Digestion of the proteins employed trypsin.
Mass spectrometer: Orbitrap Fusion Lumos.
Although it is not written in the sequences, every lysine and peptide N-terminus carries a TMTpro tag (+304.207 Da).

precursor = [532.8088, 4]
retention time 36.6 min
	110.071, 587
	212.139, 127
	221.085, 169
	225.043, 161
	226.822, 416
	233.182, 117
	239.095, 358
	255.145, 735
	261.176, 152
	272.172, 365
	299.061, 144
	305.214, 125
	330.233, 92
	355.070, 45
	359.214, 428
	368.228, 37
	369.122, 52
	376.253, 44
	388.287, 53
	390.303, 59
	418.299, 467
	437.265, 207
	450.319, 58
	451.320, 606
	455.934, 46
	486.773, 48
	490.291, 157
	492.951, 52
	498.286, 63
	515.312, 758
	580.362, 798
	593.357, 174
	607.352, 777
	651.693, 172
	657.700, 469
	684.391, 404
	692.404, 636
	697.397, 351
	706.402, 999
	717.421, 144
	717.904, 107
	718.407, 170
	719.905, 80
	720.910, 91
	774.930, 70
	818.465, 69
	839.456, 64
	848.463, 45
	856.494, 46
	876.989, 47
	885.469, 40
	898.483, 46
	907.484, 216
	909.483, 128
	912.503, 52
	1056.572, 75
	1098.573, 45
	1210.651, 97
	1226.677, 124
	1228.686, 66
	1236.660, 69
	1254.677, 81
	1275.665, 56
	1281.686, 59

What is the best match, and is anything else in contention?
- ANINRPVSGPTHEK (0.99)

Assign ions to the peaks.
y1	451.32
y2	580.36
y3++	359.21
y4	818.47
y6++	486.77
y13++	876.99
b1	376.25
b2	490.29
b4	717.42
b5++	437.27
b9++	607.35
b11++	706.40
b12++	774.93
b13++	839.46
b5-NH3	856.49
b11-H2O++	697.40
Imm-H	110.07
intact tag	305.21

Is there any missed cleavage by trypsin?
None were missed.

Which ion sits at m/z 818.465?
The ion at m/z 818.465 is y4, corresponding to the last 4 residues (THEK), charge 1+.

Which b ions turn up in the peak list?
b1, b2, b4, b5, b9, b11, b12 and b13.